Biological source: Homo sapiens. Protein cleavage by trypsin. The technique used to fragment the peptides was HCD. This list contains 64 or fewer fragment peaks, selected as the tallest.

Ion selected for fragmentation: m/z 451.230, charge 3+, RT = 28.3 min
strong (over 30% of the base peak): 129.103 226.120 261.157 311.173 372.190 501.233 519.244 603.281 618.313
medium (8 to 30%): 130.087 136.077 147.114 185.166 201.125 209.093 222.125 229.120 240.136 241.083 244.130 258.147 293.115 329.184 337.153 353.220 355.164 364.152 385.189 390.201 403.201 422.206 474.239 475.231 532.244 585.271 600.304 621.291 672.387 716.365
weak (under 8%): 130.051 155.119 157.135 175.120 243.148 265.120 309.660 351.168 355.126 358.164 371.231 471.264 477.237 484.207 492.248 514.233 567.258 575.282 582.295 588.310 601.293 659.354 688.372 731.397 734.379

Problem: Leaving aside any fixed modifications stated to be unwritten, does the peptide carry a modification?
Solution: None.

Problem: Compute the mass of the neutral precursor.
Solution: Taking the proton mass 1.00728 off the m/z and then multiplying by 3 gives 1350.668 Da.

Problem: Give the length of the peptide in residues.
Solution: Residue count: 11.

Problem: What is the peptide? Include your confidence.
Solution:
* EKYEAIVEENK | 0.99

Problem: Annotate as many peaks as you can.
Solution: 129.103 -> y1-H2O, 130.087 -> y1-NH3, 136.077 -> immonium Y, 147.114 -> y1, 201.125 -> internal VE-CO, 229.120 -> internal VE, 240.136 -> b2-H2O, 243.148 -> y2-H2O, 244.130 -> y2-NH3, 258.147 -> b2, 261.157 -> y2, 265.120 -> internal YE-CO, 293.115 -> internal YE, 309.660 -> y5 2+, 358.164 -> internal VEE, 364.152 -> internal YEA, 372.190 -> y3-H2O, 390.201 -> y3, 403.201 -> b3-H2O, 477.237 -> internal YEAI, 492.248 -> internal KYEA, 501.233 -> y4-H2O, 519.244 -> y4, 532.244 -> b4-H2O, 600.304 -> y5-H2O, 618.313 -> y5, 621.291 -> b5, 716.365 -> b6-H2O, 731.397 -> y6, 734.379 -> b6